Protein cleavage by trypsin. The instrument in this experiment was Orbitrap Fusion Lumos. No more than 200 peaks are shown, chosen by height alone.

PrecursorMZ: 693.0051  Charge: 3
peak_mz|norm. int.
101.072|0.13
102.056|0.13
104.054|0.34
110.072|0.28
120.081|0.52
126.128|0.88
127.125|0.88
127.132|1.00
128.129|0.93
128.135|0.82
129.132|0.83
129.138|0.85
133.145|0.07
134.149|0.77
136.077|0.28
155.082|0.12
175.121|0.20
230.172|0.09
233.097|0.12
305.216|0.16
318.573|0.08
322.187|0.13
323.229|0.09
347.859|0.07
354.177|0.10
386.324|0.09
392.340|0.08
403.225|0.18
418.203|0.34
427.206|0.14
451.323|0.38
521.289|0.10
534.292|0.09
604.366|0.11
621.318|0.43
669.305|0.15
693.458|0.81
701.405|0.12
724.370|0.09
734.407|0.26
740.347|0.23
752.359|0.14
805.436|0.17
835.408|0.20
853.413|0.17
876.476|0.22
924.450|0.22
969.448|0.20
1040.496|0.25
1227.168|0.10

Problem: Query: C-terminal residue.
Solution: Arginine, R.

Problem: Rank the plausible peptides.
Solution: (tmtpro)-DNSMTAIATQASMEFR (0.99)

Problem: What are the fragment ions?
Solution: 175.121 y1 +R, 322.187 y2 +F, 669.305 y5 +SME, 740.347 y6 +A, 969.448 y8 +TQ, 1040.496 y9 +A, 534.292 b2 +(tmtpro)-DN, 621.318 b3 +S, 752.359 b4 +M, 853.413 b5 +T, 924.450 b6 +A, 835.408 b5-H2O, 724.370 a4, 233.097 internal MT, 101.072 imm(Q), 102.056 imm(E), 104.054 imm(M), 120.081 imm(F), 305.216 tag ion, 126.128 tag reporter, 127.125 tag reporter, 127.132 tag reporter, 128.129 tag reporter, 128.135 tag reporter, 129.132 tag reporter, 129.138 tag reporter, 133.145 tag reporter, 134.149 tag reporter